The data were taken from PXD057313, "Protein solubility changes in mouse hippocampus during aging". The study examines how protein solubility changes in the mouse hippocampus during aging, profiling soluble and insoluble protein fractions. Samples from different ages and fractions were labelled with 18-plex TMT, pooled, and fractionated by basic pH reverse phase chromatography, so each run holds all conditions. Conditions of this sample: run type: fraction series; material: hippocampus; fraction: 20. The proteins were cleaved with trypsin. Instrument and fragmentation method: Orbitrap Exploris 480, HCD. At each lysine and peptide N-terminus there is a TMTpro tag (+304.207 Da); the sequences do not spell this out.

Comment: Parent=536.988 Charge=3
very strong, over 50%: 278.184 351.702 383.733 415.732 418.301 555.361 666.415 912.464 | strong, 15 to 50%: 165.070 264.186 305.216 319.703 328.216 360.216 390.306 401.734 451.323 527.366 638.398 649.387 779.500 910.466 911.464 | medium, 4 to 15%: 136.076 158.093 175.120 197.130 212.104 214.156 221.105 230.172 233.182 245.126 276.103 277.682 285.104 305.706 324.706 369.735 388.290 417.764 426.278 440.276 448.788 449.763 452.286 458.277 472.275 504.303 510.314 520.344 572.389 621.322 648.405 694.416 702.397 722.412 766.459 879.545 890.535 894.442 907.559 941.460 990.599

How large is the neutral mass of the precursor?
M = (m/z − 1.00728) × 3 = 1607.942 Da.

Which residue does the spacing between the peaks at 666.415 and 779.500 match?
With a residue mass of 113.084, leucine or isoleucine (L/I) matches the gap of 113.085.

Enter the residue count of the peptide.
Residues: 8.

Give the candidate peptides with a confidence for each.
LHM[+15.9949]QLQSK
How sure: 99%

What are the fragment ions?
  276.103 int M[+15.9949]Q
  278.184 b2²⁺
  285.104 int HM[+15.9949]
  305.216 whole tag
  324.706 y3-H2O²⁺
  351.702 b3²⁺
  390.306 a1
  415.732 b4²⁺
  418.301 b1
  451.323 y1
  472.275 b5²⁺
  520.344 y2-H2O
  527.366 a2
  555.361 b2
  638.398 b3-CH4SO
  648.405 y3-H2O
  649.387 y3-NH3
  666.415 y3
  702.397 b3
  766.459 b4-CH4SO
  779.500 y4
  879.545 b5-CH4SO
  890.535 y5-NH3
  907.559 y5
  990.599 y6-CH4SO

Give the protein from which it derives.
Beta-soluble NSF attachment protein (Napb, P28663), residues 71 to 78.